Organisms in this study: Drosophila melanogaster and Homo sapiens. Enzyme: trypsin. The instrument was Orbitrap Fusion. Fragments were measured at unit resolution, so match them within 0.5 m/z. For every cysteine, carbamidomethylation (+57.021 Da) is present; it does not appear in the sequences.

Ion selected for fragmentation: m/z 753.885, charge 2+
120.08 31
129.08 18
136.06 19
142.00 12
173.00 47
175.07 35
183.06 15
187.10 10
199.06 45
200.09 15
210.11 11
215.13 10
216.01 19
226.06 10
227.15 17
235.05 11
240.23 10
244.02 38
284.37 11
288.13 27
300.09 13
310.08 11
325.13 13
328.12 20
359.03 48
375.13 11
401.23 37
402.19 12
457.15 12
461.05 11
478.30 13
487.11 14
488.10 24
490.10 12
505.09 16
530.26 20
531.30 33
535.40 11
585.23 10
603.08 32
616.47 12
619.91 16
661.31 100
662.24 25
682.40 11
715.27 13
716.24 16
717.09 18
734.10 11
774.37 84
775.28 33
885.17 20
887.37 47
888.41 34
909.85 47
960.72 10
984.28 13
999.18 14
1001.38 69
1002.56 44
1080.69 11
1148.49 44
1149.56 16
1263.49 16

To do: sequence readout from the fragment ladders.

The precursor m/z of 753.885 at charge 2+ translates to a neutral mass of 1505.755 Da.

y ladder (C-terminus first), start = water + proton (19.018):
y1 175.07: +156.05 = R
y2 288.13: +113.06 = L/I
y3 401.23: +113.10 = L/I
y4 530.26: +129.03 = E
y5 661.31: +131.05 = M
y6 774.37: +113.06 = L/I
y7 887.37: +113.00 = L/I
y8 1001.38: +114.01 = N
y9 1148.49: +147.11 = F
y10 1263.49: +115.00 = D
The last y ion falls 243.27 short of MH+, which corresponds to a gap that fits D + K/Q, or E + N, or G + W, or R + S (order open)

From a start of one proton (1.007), the b ions read from the N-terminal end:
b2 173.00: +171.99 = a gap that fits A + T, or D + G (order open)
b3 244.02: +71.02 = A
b4 359.03: +115.01 = D

What the steps support is <gap 171.99>ADFNLLMELLR; they leave the rest open. Any L could be I.

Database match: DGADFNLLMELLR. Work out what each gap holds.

DG accounts for the 171.99 gap (calc. 172.048).
The whole peptide comes to 1505.755 Da, against 1505.755 measured.

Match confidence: near certain, 99%
Ion assignments: 175.07 y1 | 288.13 y2 | 401.23 y3 | 530.26 y4 | 661.31 y5 | 774.37 y6 | 887.37 y7 | 1001.38 y8 | 1148.49 y9 | 1263.49 y10 | 173.00 b2 | 244.02 b3 | 359.03 b4 | 226.06 b3-H2O | 488.10 b5-H2O | 715.27 b7-H2O | 716.24 b7-NH3 | 216.01 a3 | 120.08 imm F | 402.19 y3 isotope | 662.24 y5 isotope | 775.28 y6 isotope | 888.41 y7 isotope | 1002.56 y8 isotope | 1149.56 y9 isotope